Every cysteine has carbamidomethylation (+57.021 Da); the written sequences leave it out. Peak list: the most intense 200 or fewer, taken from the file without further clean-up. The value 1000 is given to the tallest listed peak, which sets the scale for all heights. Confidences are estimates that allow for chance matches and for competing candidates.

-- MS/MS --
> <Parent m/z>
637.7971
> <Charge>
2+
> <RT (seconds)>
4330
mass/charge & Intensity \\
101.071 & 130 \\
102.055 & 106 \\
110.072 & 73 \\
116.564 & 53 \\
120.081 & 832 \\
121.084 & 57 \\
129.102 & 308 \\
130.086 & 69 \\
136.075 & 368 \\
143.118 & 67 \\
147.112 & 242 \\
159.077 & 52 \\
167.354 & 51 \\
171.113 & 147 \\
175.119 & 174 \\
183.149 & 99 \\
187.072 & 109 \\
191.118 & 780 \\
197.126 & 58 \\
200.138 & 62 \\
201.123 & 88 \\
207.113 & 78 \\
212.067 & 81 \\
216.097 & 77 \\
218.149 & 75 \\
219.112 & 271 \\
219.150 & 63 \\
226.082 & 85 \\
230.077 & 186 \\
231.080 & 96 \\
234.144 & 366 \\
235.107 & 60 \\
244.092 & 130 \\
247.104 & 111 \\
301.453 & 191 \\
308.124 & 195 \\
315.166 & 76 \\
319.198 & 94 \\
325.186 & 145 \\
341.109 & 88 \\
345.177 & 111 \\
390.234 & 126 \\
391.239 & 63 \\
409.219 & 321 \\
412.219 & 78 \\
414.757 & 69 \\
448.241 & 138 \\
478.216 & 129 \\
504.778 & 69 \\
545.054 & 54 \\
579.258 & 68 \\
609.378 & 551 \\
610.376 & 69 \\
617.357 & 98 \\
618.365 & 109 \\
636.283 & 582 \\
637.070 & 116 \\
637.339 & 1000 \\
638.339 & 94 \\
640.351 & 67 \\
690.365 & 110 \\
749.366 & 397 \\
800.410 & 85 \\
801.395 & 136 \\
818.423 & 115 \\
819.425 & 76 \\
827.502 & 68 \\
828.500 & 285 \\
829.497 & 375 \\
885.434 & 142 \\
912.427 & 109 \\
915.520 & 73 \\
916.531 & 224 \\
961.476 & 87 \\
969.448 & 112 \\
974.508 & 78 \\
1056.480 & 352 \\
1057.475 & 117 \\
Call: AFSGYLGTDESK
Confidence: 99%
PTMs: none; Chemical formula: C56H83N13O21; Theoretical neutral mass: 1273.5826 Da; Explained intensity: 38%; Backbone bonds with an ion: 8 of 11; Neutral mass: 1273.580 Da; Order taken from the database: A1-F2, L6-G7, D9-E10
Interpreted peaks:
147.112  y1
234.144  y2
478.216  y4
579.258  y5
749.366  y7
912.427  y8
969.448  y9
1056.480  y10
219.112  b2
129.102  y1-18
130.086  y1-17
345.177  y3-18
191.118  a2
308.124  internal SGY
102.055  E immonium
120.081  F immonium
136.075  Y immonium
121.084  F immonium isotope
1057.475  y10 isotope
Probably mixed in: LGEGVQEIDVSK [z=2] - b2 171.113, y4 448.241, y6 690.365, y7 818.423, y9 974.508

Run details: Taxon: Sus scrofa domesticus. Digestion: trypsin. MS2 spectra: HCD, acquired on Q Exactive HF.